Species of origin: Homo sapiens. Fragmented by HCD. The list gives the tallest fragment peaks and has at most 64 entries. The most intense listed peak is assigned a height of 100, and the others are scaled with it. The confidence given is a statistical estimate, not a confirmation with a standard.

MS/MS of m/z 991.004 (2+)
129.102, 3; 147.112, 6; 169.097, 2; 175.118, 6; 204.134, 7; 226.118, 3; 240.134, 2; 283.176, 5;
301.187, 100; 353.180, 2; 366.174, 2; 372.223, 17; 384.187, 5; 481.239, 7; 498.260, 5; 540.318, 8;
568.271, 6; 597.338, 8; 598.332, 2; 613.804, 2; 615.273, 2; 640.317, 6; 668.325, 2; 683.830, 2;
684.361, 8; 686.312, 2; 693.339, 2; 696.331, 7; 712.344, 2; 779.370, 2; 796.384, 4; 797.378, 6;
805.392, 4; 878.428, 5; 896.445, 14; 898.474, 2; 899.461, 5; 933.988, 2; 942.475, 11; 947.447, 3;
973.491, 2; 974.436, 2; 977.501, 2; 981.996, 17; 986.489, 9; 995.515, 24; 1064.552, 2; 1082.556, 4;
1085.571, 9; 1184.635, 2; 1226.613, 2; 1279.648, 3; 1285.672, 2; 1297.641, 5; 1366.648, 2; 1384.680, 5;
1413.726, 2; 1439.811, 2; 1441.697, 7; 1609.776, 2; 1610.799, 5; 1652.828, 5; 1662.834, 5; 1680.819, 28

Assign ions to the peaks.
- 147.112: y1
- 204.134: y2
- 301.187: y3
- 372.223: y4
- 540.318: y6
- 597.338: y7
- 684.361: y8
- 899.461: y11
- 986.489: y12
- 1085.571: y13
- 1184.635: y14
- 1285.672: y15
- 1413.726: y17
- 942.475: y23^2+
- 353.180: b4
- 481.239: b6
- 568.271: b7
- 696.331: b9
- 797.378: b10
- 896.445: b11
- 995.515: b12
- 1082.556: b13
- 1226.613: b15
- 1297.641: b16
- 1384.680: b17
- 1441.697: b18
- 1609.776: b20
- 1680.819: b21
- 129.102: y1-H2O
- 283.176: y3-H2O
- 1610.799: y20-H2O
- 779.370: b10-H2O
- 878.428: b11-H2O
- 977.501: b12-H2O
- 1064.552: b13-H2O
- 1279.648: b16-H2O
- 1366.648: b17-H2O
- 1662.834: b21-H2O
- 1652.828: a21
- 981.996: p-H2O^2+
- 169.097: int. PA
- 226.118: int. GPA
- 240.134: int. PAA
- 384.187: int. PGTGA

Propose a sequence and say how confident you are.
PPGTGASGATVVSGSASGPAAPGK - 99%

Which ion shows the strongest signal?
m/z 301.187 corresponds to y3, i.e. the last 3 residues (PGK), charge 1+.

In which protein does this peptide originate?
Transcription initiation factor TFIID subunit 5 (TAF5, Q15542), residues 163 to 186.

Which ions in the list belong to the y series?
y1, y2, y3, y4, y6, y7, y8, y11, y12, y13, y14, y15, y17 and y23.